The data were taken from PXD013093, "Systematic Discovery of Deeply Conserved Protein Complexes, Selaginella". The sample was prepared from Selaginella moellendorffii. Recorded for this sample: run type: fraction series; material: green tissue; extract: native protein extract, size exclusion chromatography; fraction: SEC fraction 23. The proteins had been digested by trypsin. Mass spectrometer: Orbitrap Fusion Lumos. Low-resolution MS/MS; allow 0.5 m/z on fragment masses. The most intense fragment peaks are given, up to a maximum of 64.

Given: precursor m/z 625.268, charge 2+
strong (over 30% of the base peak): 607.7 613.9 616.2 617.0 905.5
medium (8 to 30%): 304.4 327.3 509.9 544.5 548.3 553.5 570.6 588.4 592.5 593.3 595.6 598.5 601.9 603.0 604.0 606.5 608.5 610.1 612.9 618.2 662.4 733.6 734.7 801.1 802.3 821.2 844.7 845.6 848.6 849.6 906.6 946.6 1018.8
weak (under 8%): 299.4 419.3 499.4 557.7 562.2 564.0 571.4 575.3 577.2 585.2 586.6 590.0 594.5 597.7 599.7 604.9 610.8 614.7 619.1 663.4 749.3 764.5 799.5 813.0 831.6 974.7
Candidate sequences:
  GSSLGDANEDER: very high
Mods: none; Explained intensity: 45%; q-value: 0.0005; Order not shown by the fragments: G1-S2, E11-R12
Peaks accounted for:
y2	304.4
y3	419.3
y4	548.3
y5	662.4
y6	733.6
y7	848.6
y8	905.5
y9	1018.8
y9++	509.9
y10++	553.5
b7	588.4
b10	946.6
b4-H2O	327.3
b6-H2O	499.4
prec-H2O++	616.2
y5 isotope	663.4
y6 isotope	734.7
y7 isotope	849.6
y8 isotope	906.6